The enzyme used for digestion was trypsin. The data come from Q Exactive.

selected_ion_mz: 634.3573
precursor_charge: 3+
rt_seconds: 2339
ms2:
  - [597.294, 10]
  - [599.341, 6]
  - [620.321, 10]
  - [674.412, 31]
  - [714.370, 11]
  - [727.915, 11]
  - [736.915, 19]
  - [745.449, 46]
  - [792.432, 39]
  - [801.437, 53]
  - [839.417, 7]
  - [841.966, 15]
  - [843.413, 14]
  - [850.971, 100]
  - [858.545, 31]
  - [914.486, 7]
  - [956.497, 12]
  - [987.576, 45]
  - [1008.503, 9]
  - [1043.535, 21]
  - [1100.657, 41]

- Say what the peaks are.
  674.412 is y(6) | 745.449 is y(7) +A | 987.576 is y(9) +EL | 1100.657 is y(10) +L | 736.915 is y(13)++ +EDK | 801.437 is y(14)++ +E | 850.971 is y(15)++ +V | 914.486 is b(8) | 1043.535 is b(9) +E | 727.915 is y(13)-H2O++ | 792.432 is y(14)-H2O++ | 841.966 is y(15)-H2O++

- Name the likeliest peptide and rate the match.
  SLVEEDKLELATELLAK
Confidence in the match: confident, 99%
Next best: nothing close